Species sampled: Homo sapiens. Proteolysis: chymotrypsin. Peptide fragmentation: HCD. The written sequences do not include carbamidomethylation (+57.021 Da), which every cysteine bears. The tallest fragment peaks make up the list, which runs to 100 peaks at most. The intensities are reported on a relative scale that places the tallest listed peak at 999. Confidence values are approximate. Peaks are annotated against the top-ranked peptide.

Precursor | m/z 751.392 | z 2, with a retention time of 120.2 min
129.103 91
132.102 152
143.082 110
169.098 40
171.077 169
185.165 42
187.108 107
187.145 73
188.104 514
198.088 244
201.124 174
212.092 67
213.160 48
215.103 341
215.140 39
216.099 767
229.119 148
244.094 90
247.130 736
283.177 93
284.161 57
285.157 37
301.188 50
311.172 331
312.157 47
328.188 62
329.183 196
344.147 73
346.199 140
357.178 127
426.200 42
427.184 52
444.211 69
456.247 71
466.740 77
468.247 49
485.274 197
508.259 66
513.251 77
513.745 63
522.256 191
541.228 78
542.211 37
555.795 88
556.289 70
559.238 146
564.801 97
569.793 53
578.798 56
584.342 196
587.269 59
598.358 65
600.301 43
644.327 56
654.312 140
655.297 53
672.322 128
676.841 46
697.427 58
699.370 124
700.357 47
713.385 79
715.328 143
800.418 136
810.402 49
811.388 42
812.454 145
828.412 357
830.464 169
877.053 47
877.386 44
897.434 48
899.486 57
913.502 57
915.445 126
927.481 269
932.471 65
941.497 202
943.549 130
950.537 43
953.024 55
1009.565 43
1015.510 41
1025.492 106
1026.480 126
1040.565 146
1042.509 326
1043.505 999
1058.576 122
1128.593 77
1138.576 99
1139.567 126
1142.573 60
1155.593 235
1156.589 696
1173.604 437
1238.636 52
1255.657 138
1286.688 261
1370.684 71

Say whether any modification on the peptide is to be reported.
Modifications to report: none.

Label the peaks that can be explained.
y1 +L 132.102, y2 +D 247.130, y3 +V 346.199, y7 830.464, y8 +L 943.549, y9 +D 1058.576, y10 +D 1173.604, y11 +I 1286.688, b2 +NT 216.099, b3 +I 329.183, b4 +D 444.211, b5 +D 559.238, b6 +L 672.322, b7 +K 800.418, b8 +D 915.445, b9 +Q 1043.505, b9 2+ 522.256, b10 +I 1156.589, b10 2+ 578.798, b11 +V 1255.657, b12 +D 1370.684, y2-H2O 229.119, y3-H2O 328.188, y7-H2O 812.454, y9-H2O 1040.565, y10-H2O 1155.593, b2-H2O 198.088, b3-H2O 311.172, b3-NH3 312.157, b4-H2O 426.200, b4-NH3 427.184, b5-H2O 541.228, b5-NH3 542.211, b6-H2O 654.312, b6-NH3 655.297, b8-H2O 897.434, b9-H2O 1025.492, b9-NH3 1026.480, b9-H2O 2+ 513.251, b9-NH3 2+ 513.745, b10-H2O 1138.576, b10-NH3 1139.567, b10-H2O 2+ 569.793, b11-NH3 1238.636, b12-H2O 2+ 676.841, a2 188.104, a3 301.188, a6 644.327, a9 1015.510, a10 1128.593, int IV-CO 185.165, int VD-CO 187.108, int TI-CO 187.145, int IV 213.160, int VD 215.103, int TI 215.140, int DQ 244.094, int IDD 344.147, int DQI 357.178, int DQIV 456.247, int LKDQ 485.274

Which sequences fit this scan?
NTIDDLKDQIVDL (confidence 99%)

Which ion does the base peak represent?
m/z 1043.505 corresponds to b9, i.e. the first 9 residues (NTIDDLKDQ), charge 1+.

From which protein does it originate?
Keratin, type I cytoskeletal 9 (KRT9, P35527), residues 206 to 218.

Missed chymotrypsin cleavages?
Total missed: 1 (after L6).

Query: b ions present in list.
b2, b3, b4, b5, b6, b7, b8, b9, b10, b11 and b12.